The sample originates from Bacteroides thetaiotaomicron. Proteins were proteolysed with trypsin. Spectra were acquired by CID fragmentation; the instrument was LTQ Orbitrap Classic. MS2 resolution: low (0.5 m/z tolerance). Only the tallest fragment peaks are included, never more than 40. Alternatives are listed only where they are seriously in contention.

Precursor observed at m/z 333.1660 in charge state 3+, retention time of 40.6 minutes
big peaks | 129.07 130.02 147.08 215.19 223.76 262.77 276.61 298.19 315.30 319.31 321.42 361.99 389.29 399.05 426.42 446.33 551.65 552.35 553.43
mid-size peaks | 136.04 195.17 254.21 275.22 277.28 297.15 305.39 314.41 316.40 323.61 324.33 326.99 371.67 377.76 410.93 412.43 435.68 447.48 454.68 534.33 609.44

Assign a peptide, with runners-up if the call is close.
HHGGYLGEK (almost certain)

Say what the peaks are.
imm Y (136.04), y1 (147.08), b4²⁺ (195.17), y4²⁺ (223.76), b2 (275.22), y5²⁺ (305.39), b6-H2O²⁺ (324.33), b7²⁺ (361.99), b4 (389.29), b8²⁺ (426.42), y4 (446.33), y4 isotope (447.48), b5-H2O (534.33), b5 (552.35), b5 isotope (553.43), y5 (609.44)

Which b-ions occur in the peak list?
b2, b4, b5, b7 and b8.

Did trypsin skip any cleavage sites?
Zero.

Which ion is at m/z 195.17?
The ion at m/z 195.17 is b4²⁺, corresponding to the first 4 residues (HHGG), charge 2+.